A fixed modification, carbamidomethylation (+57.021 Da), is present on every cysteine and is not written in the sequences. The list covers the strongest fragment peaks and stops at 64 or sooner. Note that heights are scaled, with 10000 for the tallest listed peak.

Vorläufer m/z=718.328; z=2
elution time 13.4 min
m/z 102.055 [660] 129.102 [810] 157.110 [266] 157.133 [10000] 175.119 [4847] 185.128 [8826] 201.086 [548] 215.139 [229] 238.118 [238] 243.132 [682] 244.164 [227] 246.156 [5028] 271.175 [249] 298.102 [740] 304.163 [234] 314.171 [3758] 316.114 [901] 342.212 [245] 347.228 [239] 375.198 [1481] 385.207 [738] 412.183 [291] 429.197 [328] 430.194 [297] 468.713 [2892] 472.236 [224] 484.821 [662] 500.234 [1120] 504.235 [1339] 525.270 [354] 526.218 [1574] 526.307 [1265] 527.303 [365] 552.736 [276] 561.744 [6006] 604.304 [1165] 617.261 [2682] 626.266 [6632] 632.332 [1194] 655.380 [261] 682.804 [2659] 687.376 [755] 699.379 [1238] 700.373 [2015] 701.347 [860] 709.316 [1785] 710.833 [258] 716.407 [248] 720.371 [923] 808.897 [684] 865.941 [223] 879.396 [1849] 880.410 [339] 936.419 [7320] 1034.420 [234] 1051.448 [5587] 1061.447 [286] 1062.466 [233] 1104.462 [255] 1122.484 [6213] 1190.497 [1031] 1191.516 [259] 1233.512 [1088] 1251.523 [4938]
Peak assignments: y1 +R 175.119, y2 +A 246.156, y3 +E 375.198, y4 +E 504.235, y5 +K 632.332, y7 +CS 879.396, y8 +G 936.419, y8 2+ 468.713, y9 +D 1051.448, y10 +A 1122.484, y10 2+ 561.744, y11 +E 1251.523, y11 2+ 626.266, y12 2+ +L 682.804, b2 +AL 185.128, b3 +E 314.171, b4 +A 385.207, b5 +D 500.234, b10 1061.447, b11 +E 1190.497, y9-NH3 1034.420, y10-H2O 1104.462, y10-H2O 2+ 552.736, y11-H2O 1233.512, y11-H2O 2+ 617.261, a2 157.133, a5 472.236, precursor-H2O 2+ 709.316, EA internal 201.086, LE-CO internal 215.139, LE internal 243.132, EAD-H2O internal 298.102, EAD internal 316.114, LEAD internal 429.197, immonium E 102.055
Sequences that fit:
  ALEADGCSKEEAR (99%)
Mods: only the fixed ones
Theoretical neutral mass: 1434.6409 Da
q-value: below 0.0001

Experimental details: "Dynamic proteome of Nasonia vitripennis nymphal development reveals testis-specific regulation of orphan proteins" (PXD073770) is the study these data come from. The sample was prepared from Nasonia vitripennis. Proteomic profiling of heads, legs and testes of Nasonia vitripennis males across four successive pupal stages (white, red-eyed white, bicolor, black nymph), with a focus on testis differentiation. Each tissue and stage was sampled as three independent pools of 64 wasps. Proteolytic enzyme: trypsin. Which instrument? Q Exactive HF.